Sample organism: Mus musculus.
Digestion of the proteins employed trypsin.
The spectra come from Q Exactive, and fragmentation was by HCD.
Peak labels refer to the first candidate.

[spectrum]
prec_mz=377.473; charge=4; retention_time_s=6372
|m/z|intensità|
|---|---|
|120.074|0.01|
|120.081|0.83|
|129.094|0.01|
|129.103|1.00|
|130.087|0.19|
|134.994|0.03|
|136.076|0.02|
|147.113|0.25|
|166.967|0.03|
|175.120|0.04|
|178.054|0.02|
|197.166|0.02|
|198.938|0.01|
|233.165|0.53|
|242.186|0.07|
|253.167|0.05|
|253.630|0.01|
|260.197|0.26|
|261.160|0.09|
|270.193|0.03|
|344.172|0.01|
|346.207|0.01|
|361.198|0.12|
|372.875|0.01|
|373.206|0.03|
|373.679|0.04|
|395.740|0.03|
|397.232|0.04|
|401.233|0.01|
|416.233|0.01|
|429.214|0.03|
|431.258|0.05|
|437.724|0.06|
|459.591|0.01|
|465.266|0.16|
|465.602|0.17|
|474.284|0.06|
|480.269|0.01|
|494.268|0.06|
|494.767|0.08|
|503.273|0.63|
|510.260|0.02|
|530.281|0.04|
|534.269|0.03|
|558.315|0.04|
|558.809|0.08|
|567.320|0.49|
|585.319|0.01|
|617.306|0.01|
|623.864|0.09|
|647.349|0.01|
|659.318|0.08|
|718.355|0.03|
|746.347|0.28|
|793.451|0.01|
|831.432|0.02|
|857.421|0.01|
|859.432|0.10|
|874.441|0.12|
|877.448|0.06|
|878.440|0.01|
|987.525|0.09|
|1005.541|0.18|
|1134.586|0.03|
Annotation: 147.113 is y_1, 260.197 is y_2, 793.451 is y_6, 397.232 is y_6(2+), 1005.541 is y_8, 503.273 is y_8(2+), 567.320 is y_9(2+), 623.864 is y_10(2+), 465.266 is y_11(3+), 261.160 is b_2, 129.103 is y_1-H2O, 130.087 is y_1-NH3, 242.186 is y_2-H2O, 987.525 is y_8-H2O, 494.268 is y_8-H2O(2+), 558.315 is y_9-H2O(2+), 558.809 is y_9-NH3(2+), 233.165 is a_2, 534.269 is int(RTFE), 617.306 is int(PDRTF), 746.347 is int(PDRTFE), 120.081 is imm(F), 465.602 is y_11(3+) iso1
Putative peptide: IFIKPDRTFELK
Estimated probability: 0.99
Alternative assignments: -
Modifications: none
Chemical formula: C72H115N17O18
Share of listed intensity explained: 80%
Backbone bonds with an ion: 7 of 11
Precursor neutral mass: 1505.863 Da